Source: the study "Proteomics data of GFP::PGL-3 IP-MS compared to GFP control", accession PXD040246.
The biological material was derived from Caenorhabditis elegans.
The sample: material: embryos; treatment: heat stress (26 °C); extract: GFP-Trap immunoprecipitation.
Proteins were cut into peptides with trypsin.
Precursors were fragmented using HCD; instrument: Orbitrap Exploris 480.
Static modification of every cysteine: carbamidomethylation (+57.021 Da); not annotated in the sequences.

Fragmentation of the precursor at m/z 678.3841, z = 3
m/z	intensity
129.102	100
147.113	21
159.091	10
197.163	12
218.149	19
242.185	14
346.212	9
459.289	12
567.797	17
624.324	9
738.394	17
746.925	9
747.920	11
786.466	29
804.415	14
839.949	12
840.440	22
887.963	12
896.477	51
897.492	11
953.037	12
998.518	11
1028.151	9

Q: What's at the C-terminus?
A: K = lysine.

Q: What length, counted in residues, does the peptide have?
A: 18 amino acid residues.

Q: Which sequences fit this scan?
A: KIIADNNLDHIVEVIQAK [firm]

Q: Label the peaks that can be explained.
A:
* 129.102 = y1-H2O
* 147.113 = y1
* 218.149 = y2
* 242.185 = b2
* 346.212 = y3
* 459.289 = y4
* 567.797 = b10^2
* 738.394 = b13^2
* 786.466 = y7
* 804.415 = y14^2
* 839.949 = y15^2
* 887.963 = y16-NH3^2
* 896.477 = y16^2
* 953.037 = y17^2